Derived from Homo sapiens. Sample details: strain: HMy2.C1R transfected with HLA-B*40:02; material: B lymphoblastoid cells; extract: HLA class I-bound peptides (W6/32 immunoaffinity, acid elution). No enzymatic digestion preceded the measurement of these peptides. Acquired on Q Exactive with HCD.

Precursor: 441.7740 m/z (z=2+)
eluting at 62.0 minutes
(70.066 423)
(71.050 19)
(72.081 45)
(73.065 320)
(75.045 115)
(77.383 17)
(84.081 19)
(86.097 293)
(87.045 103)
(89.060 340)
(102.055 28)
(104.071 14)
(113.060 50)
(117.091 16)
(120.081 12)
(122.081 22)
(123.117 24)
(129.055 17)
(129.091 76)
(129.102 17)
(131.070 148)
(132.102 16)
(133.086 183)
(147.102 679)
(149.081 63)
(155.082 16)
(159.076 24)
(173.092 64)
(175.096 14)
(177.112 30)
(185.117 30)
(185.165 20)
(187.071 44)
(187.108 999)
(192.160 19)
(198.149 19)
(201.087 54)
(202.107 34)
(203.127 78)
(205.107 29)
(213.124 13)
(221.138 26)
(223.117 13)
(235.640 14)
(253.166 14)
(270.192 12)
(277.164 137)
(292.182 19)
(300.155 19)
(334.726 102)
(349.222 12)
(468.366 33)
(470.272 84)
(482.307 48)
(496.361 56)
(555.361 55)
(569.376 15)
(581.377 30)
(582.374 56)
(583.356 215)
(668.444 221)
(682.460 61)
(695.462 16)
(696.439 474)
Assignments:
imm P: 70.07
imm L/I: 86.10
imm E: 102.06
a2: 173.09
y2: 187.11
b2: 201.09
b4++: 235.64
internal IR: 270.19
b5++: 292.18
b4: 470.27
internal IRII: 496.36
a5: 555.36
y5: 569.38
b5: 583.36
a6: 668.44
y6: 682.46
b6: 696.44
Top candidate: AEIRIIPA (99%)
Precursor mass error: -0.0 ppm; Bond coverage: 5 of 7; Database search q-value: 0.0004; Protein: Delta(24)-sterol reductase (DHCR24, Q15392); Taxon: Homo sapiens; Order not shown by the fragments: A1-E2, P7-A8